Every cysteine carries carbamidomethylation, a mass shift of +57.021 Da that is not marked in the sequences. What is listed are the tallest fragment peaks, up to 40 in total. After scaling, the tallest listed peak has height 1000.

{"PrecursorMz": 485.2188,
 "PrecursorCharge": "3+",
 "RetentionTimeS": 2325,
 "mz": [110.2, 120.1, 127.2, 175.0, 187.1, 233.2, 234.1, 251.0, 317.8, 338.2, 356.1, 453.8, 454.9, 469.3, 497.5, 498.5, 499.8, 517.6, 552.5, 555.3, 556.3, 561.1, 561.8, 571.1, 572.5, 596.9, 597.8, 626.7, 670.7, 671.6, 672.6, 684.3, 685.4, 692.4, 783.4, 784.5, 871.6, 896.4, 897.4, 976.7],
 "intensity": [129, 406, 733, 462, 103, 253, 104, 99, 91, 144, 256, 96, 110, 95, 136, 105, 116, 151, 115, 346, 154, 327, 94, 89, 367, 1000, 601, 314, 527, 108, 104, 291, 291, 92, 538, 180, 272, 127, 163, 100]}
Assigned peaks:
| m/z | ion |
|---|---|
| 555.3 | y4 |
| 684.3 | y5 |
| 783.4 | y6 |
| 896.4 | y7 |
| 517.6 | y8^2+ |
| 561.1 | y9^2+ |
| 626.7 | y10^2+ |
| 175.0 | y1 or a2 |
| 110.2 | imm(H) |
| 556.3 | y4 isotope |
| 784.5 | y6 isotope |
Match: AMMSHIVEGYCR, almost certain, 99%
Modifications: only the fixed ones | Molecular formula: C60H96N18O18S3 | Explained intensity: 31% | Observed mass: 1452.635 Da | Order not shown by the fragments: A1-M2, G9-R12

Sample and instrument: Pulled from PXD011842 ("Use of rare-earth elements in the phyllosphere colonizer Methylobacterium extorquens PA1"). This one is from Methylorubrum extorquens PA1. Recorded for this sample: strain: PA1; material: bacterial cells. Protease used: trypsin. Precursors were fragmented using HCD; instrument: Orbitrap Fusion. Fragment masses are of low resolution, good to about 0.5 m/z.